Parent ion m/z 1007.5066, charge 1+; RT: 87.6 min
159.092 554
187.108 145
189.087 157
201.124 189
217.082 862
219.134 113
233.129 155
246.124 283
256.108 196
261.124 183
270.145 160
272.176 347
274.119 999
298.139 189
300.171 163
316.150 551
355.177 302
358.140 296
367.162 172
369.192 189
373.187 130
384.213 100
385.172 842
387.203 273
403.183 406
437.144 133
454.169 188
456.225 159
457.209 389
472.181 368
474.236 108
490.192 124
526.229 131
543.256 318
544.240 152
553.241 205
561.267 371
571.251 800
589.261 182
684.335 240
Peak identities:
mz,ion
219.13,y2+
217.08,b2+
316.15,b3+
403.18,b4+
589.26,b5+
201.12,y2-H2O+
385.17,b4-H2O+
571.25,b5-H2O+
684.34,b6-H2O+
189.09,a2+
561.27,a5+
355.18,int. VSW-H2O
369.19,int. SWI-H2O
373.19,int. VSW
387.20,int. SWI
474.24,int. SWIS
159.09,Imm-W
Match: SEVSWISSI (confidence 0.99)
PTMs: none
Molecular formula: C45H70N10O16
Bond coverage: 5 of 8
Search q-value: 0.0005
Protein: Monocarboxylate transporter 1 (SLC16A1, P53985)
Residues whose order the peaks leave open: S1-E2, I6-S7, S8-I9

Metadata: The biological source of the sample is Homo sapiens. Take into account that no protease digestion was applied to these peptides. Measured on Orbitrap Fusion.